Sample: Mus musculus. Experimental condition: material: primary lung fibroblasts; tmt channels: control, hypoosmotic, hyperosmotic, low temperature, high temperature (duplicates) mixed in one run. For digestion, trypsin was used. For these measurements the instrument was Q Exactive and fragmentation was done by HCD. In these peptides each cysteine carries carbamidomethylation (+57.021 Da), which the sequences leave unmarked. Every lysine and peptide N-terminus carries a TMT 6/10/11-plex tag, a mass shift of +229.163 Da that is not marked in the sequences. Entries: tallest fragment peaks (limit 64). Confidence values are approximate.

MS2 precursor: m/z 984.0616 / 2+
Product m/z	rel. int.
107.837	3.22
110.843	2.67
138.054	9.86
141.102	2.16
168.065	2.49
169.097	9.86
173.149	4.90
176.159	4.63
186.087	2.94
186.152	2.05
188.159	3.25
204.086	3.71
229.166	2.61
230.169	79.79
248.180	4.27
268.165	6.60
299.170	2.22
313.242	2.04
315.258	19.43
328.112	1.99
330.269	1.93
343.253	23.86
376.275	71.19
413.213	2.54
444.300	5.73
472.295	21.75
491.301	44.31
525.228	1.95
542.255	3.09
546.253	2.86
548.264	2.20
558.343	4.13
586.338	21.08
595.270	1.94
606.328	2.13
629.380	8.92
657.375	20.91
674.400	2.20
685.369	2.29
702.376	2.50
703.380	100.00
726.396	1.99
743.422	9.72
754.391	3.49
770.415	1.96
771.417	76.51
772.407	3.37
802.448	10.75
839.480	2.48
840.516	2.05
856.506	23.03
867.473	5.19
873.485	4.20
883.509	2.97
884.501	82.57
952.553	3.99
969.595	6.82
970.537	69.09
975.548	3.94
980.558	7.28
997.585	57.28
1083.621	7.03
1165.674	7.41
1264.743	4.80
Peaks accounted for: y1 +K 376.28 | y2 +D 491.30 | y3 +D 606.33 | y4 +P 703.38 | y5 +V 802.45 | y6 +A 873.49 | y7 +P 970.54 | y8 +I 1083.62 | b1 +I 343.25 | b2 +E 472.30 | b3 +N 586.34 | b4 +A 657.38 | b5 +N 771.42 | b6 +L 884.50 | b7 +I 997.59 | b9 +PA 1165.67 | b10 +V 1264.74 | y4-18 685.37 | b5-17 754.39 | b6-17 867.47 | b7-17 980.56 | a1 315.26 | a2 444.30 | a3 558.34 | a4 629.38 | a5 743.42 | a6 856.51 | a7 969.60 | parent-17^2 975.55 | internal-PA-28 141.10 | internal-PA 169.10 | internal-NA 186.09 | internal-PAV 268.17 | internal-ANL 299.17 | internal-PDD 328.11 | internal-NANL 413.21 | internal-PAVPDD 595.27 | whole tag 230.17
Proposed peptide: IENANLIPAVPDDK
Confidence: firm
Chemical formula: C82[13C]8H149N19[15N]2O27 | Theoretical neutral mass: 1966.1141 Da | Mass error: -2.8 ppm | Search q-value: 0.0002 | From protein: Thrombospondin-1 (Thbs1, P35441) | Position in protein: 61-74 | Taxon: Mus musculus | Order taken from the database: none